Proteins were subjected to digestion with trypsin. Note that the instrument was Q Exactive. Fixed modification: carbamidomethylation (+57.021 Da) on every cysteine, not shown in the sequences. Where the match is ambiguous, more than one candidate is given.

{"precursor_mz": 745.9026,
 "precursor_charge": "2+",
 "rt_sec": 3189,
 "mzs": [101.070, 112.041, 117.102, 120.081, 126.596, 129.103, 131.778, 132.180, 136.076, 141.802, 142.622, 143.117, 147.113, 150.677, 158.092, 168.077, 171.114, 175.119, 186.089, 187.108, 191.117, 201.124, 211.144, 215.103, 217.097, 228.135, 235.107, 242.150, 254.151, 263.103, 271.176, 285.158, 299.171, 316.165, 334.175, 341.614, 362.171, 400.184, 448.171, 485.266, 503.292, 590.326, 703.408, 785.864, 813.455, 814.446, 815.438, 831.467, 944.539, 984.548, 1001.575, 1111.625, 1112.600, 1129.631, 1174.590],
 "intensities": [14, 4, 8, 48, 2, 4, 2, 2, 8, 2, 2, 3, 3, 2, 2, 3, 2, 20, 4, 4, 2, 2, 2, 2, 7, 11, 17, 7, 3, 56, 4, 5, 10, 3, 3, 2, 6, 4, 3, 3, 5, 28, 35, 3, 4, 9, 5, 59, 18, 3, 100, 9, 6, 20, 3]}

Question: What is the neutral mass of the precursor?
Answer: Computed: 1489.791 Da. Method: (m/z − 1.00728) × 2.

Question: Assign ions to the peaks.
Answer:
1001.58: y9
831.47: y7
263.10: b2
120.08: imm. F
703.41: y6
590.33: y5
1129.63: y10
175.12: y1
235.11: a2
101.07: imm. Q
228.14: internal VQ
299.17: internal QGI
814.45: y7-NH3
1111.63: y10-H2O
242.15: internal IQ
362.17: b3
1112.60: y10-NH3
285.16: internal VQG
503.29: y4
813.46: y7-H2O
187.11: internal DV-CO
271.18: y2-NH3
400.18: internal DVQG
186.09: internal QG
984.55: y9-NH3
143.12: internal GI-CO
334.18: a3
171.11: internal GI
201.12: internal LS
158.09: y1-NH3
215.10: internal DV

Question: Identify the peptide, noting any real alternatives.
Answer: FDVQGIQLSTNIR, 99%

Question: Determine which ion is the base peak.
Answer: It is y9 at m/z 1001.575: the last 9 residues (GIQLSTNIR), charge 1+.

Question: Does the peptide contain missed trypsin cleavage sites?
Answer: Missed cleavages: none.

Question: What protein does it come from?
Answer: Serine protease (TPE_0763, S6A859, Treponema pedis), residues 557 to 569.